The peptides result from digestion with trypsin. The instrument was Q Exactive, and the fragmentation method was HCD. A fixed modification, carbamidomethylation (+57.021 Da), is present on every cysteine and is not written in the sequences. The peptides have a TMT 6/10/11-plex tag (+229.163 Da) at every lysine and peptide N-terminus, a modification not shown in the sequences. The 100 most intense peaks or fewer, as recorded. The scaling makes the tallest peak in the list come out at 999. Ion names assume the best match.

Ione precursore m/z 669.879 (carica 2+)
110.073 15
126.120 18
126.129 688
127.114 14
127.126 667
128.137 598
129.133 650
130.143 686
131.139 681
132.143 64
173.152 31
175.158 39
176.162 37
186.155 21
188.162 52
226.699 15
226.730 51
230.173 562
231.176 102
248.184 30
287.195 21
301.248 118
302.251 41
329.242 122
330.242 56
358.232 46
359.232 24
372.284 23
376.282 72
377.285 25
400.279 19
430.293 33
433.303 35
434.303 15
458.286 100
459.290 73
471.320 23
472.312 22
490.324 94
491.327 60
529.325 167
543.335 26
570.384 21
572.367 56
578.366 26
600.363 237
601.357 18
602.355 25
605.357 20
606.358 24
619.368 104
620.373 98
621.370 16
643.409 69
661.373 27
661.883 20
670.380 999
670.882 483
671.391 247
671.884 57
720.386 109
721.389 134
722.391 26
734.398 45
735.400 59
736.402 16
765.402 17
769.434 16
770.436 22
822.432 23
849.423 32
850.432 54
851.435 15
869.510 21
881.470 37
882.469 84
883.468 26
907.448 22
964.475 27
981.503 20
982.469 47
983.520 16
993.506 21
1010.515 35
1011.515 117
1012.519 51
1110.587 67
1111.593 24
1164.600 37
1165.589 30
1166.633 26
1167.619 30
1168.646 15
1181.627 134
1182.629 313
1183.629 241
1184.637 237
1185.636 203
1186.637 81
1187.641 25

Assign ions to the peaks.
ion	m/z
reporter ion	126.129
reporter ion	130.143
reporter ion	131.139
reporter ion	127.126
reporter ion	129.133
reporter ion	128.137
intact tag	230.173
b(1)	329.242
a(1)	301.248
b(4)	720.386
y(4)	619.368
intact tag iso1	231.176
b(2)	458.286
y(3)	490.324
y(1)	376.282
reporter ion iso1	132.143
y(3) iso1	491.327
b(1) iso1	330.242
y(5)	734.398
a(1) iso1	302.251
y(6)	881.470
y(2)	433.303
y(7)	1010.515
a(2)	430.293
b(5)	849.423
p-NH3(2+)	661.373
y(1) iso1	377.285
y(3)-H2O	472.312
p-NH3(2+) iso1	661.883
b(3)	605.357
reporter ion	126.120
y(4)-H2O	601.357
y(2) iso1	434.303

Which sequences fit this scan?
1) VEFDEGGK: confident, 99%

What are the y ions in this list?
y1, y2, y3, y4, y5, y6 and y7.

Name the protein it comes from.
Guanosine nucleotide diphosphate dissociation inhibitor 2 (GDI2, O24653), residues 258 to 265.

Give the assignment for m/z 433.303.
At m/z 433.303: y(2), corresponding to the last 2 residues (GK), charge 1+.